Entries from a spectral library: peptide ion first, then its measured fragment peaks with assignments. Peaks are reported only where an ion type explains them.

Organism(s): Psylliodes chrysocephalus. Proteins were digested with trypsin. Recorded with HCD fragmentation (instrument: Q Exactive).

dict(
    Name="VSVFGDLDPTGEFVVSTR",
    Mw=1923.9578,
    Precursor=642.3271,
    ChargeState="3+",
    masses=[159.113, 169.097, 171.113, 175.119, 187.071, 187.108, 199.108, 201.123, 219.149, 229.118, 247.145, 268.165, 276.168, 286.176, 320.124, 363.198, 385.169, 401.164, 462.267, 546.788, 561.336, 605.292, 708.404, 833.402, 837.439, 894.468, 995.511, 1074.555, 1092.565, 1217.576],
    heights=[15, 8, 19, 16, 8, 20, 10, 10, 20, 11, 11, 38, 9, 11, 21, 49, 13, 10, 100, 24, 56, 7, 55, 20, 14, 48, 17, 19, 29, 8],
    label=["a2", "b2-H2O", "int PT-CO", "y1", "int GE", "b2", "int PT", "int DL-CO", "int VF-CO", "int DL", "int VF", "b3-H2O", "y2", "b3", "int FGD", "y3", "int PTGE", "int GDLD", "y4", "y10++", "y5", "b6", "y6", "b8", "y7", "y8", "y9", "y10-H2O", "y10", "b12"]
)
P(correct): 0.99

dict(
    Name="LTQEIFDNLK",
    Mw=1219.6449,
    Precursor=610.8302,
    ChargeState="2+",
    masses=[86.097, 101.071, 120.081, 129.102, 130.086, 147.113, 187.144, 197.129, 212.102, 215.139, 228.134, 230.113, 240.097, 258.109, 260.195, 325.187, 343.196, 359.157, 374.239, 375.213, 377.146, 472.241, 489.267, 494.758, 503.762, 636.335, 749.420, 860.444, 878.463, 989.495, 1006.524, 1107.565],
    heights=[100, 36, 19, 8, 7, 22, 66, 19, 9, 35, 7, 35, 12, 21, 9, 18, 5, 15, 25, 9, 12, 20, 32, 66, 8, 83, 48, 9, 58, 31, 27, 14],
    label=["imm. L/I", "imm. Q", "imm. F", "y1-H2O", "y1-NH3", "y1", "a2", "b2-H2O", "int TQ-H2O", "b2", "int NL", "int TQ", "int QE-H2O", "int QE", "y2", "b3-H2O", "b3", "int TQE", "y3", "y6++", "int FDN", "b4", "y4", "y8-H2O++", "y8++", "y5", "y6", "y7-H2O", "y7", "y8-NH3", "y8", "y9"]
)
P(correct): 0.99

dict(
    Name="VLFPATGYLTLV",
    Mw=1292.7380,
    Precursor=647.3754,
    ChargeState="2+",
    masses=[118.086, 120.081, 136.075, 169.098, 185.165, 187.144, 197.129, 213.160, 215.139, 231.170, 252.134, 261.158, 270.144, 322.138, 327.166, 332.217, 334.176, 360.229, 417.212, 490.227, 603.313, 629.370, 668.369, 821.453, 849.452, 916.510, 934.523, 962.528, 1045.568],
    heights=[21, 39, 13, 2, 60, 23, 12, 100, 29, 44, 6, 3, 9, 6, 7, 3, 3, 12, 23, 15, 17, 5, 5, 2, 11, 6, 6, 3, 8],
    label=["y1", "imm. F", "imm. Y", "int PA", "a2", "int LT-CO", "int LT-H2O", "b2", "int LT", "y2", "int PAT-H2O", "int LF", "int PAT", "int TGY", "int PATG", "y3", "int GYL", "b3", "int FPAT", "int PATGY", "int PATGYL", "b6", "b7-H2O", "a8", "b8", "y9-H2O", "y9", "b9", "b10-H2O"]
)
P(correct): 0.99

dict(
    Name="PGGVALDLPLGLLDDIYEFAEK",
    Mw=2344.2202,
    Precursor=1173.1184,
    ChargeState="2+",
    masses=[212.103, 276.158, 283.176, 300.154, 311.171, 347.192, 354.213, 382.208, 467.298, 476.246, 494.260, 495.294, 592.309, 609.357, 610.319, 623.299, 695.410, 705.393, 723.404, 786.364, 899.447, 933.548, 1014.474, 1103.659, 1242.595, 1355.671, 1412.694, 1446.789, 1525.784, 1604.839, 1622.830, 1735.917, 1850.950, 1964.034, 2035.072],
    heights=[13, 5, 28, 8, 32, 10, 13, 36, 14, 7, 14, 26, 22, 5, 60, 7, 15, 6, 29, 14, 9, 5, 10, 5, 12, 6, 17, 5, 5, 5, 100, 21, 19, 8, 6],
    label=["b3", "y2", "a4", "int ALD", "b4", "y3", "a5", "b5", "a6", "y4-H2O", "y4", "b6", "b7-H2O", "int PLGLLD", "b7", "y5", "a8", "b8-H2O", "b8", "y6", "y7", "b10", "y8", "b12", "y10", "y11", "y12", "b15", "y13", "y14-H2O", "y14", "y15", "y16", "y17", "y18"]
)
P(correct): 0.99

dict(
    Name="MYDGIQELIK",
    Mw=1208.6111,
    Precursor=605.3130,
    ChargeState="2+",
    masses=[84.081, 86.097, 101.071, 104.053, 129.102, 130.086, 136.076, 143.118, 147.113, 171.113, 199.180, 227.176, 251.103, 258.109, 260.196, 267.116, 279.096, 286.139, 295.111, 336.120, 371.192, 373.281, 410.138, 502.327, 613.359, 630.382, 743.463, 800.488, 915.514, 1078.576],
    heights=[6, 43, 3, 42, 9, 6, 26, 3, 15, 2, 19, 8, 3, 4, 6, 100, 5, 4, 13, 4, 6, 6, 4, 5, 3, 9, 3, 18, 43, 15],
    label=["imm. K-NH3", "imm. L/I", "imm. Q", "imm. M", "y1-H2O", "y1-NH3", "imm. Y", "int GI-CO", "y1", "int GI", "int LI-CO", "int LI", "int YD-CO", "int QE", "y2", "a2", "int YD", "int DGI", "b2", "int YDG", "int IQE", "y3", "b3", "y4", "y5-NH3", "y5", "y6", "y7", "y8", "y9"]
)
P(correct): 0.99